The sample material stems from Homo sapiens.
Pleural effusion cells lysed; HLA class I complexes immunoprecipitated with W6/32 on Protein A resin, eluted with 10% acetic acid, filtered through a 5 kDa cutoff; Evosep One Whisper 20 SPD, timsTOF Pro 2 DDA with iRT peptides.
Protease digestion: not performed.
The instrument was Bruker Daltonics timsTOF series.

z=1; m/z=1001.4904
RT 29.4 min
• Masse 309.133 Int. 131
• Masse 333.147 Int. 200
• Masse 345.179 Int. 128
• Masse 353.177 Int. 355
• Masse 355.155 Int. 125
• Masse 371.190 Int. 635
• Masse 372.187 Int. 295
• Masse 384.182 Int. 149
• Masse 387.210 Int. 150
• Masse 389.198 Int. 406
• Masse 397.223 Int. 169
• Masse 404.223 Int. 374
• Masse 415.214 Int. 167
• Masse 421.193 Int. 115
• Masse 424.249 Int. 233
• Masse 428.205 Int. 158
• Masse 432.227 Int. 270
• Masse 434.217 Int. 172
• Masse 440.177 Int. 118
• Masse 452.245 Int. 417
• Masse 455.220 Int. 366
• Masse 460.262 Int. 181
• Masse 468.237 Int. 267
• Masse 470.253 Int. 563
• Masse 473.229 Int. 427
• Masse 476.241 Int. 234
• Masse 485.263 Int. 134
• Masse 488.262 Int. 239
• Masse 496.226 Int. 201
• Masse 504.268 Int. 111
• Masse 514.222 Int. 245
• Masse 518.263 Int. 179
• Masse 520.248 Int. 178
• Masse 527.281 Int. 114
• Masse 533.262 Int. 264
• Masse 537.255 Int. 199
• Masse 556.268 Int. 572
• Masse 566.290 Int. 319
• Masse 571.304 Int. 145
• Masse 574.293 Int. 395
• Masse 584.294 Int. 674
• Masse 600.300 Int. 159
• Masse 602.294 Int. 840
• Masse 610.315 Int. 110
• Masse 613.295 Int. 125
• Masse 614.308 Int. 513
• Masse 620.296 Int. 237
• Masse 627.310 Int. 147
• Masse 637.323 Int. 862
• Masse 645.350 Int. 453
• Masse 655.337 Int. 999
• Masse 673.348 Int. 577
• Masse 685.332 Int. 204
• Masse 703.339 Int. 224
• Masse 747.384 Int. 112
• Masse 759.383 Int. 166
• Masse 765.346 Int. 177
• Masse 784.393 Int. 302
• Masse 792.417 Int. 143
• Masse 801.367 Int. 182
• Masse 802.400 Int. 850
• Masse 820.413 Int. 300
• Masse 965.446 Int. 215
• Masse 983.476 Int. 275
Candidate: TVSTVGGAFY
Confidence: 99%
Formula: C46H68N10O15 | Calculated mass: 1000.4866 Da | Precursor error: -3.4 ppm | Explained intensity: 38% | Taxon: Homo sapiens | Residues whose order the peaks leave open: T1-V2, S3-T4
Identified fragments: 333.147 -> GGAF internal, 389.198 -> b4+, 470.253 -> b5-H2O+, 488.262 -> b5+, 514.222 -> y5+, 527.281 -> b6-H2O+, 584.294 -> b7-H2O+, 602.294 -> b7+, 613.295 -> y6+, 645.350 -> a8+, 655.337 -> b8-H2O+, 673.348 -> b8+, 792.417 -> a9+, 801.367 -> y8+, 802.400 -> b9-H2O+, 820.413 -> b9+, 983.476 -> prec-H2O+